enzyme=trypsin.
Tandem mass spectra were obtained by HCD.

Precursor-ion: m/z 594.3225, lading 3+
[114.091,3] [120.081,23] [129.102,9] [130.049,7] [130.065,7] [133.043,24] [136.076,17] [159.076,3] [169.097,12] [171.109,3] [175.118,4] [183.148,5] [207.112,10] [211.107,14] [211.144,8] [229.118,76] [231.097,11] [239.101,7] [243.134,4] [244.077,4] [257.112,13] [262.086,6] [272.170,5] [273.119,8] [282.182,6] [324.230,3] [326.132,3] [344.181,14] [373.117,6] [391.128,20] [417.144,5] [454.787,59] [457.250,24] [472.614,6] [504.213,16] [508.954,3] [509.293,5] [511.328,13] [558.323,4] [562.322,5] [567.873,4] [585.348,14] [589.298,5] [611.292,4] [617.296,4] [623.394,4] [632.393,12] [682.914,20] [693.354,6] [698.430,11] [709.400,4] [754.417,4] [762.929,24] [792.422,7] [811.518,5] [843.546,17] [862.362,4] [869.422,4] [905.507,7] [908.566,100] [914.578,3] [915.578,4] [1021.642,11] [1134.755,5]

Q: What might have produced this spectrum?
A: [+42.0106]-DVC[+57.0215]TELLPLIKPQGR (high)

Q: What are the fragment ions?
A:
130.049  a1
133.043  immonium C(cam)
175.118  y1
183.148  internal-LP-CO
211.144  internal-LP
229.118  a2
231.097  internal-TE
239.101  b2-H2O
243.134  internal-EL
244.077  internal-C[+57.0215]T-H2O
257.112  b2
262.086  internal-C[+57.0215]T
324.230  internal-LLP
344.181  internal-TEL
373.117  internal-C[+57.0215]TE-H2O
391.128  internal-C[+57.0215]TE
417.144  b3
454.787  y8++
457.250  y4
504.213  internal-C[+57.0215]TEL
508.954  y13+++
509.293  y13+++ 13C
511.328  y9++
567.873  y10++
585.348  y5
623.394  y11-H2O++
632.393  y11++
682.914  y12++
698.430  y6
754.417  y13-NH3++
762.929  y13++
811.518  y7
908.566  y8
1021.642  y9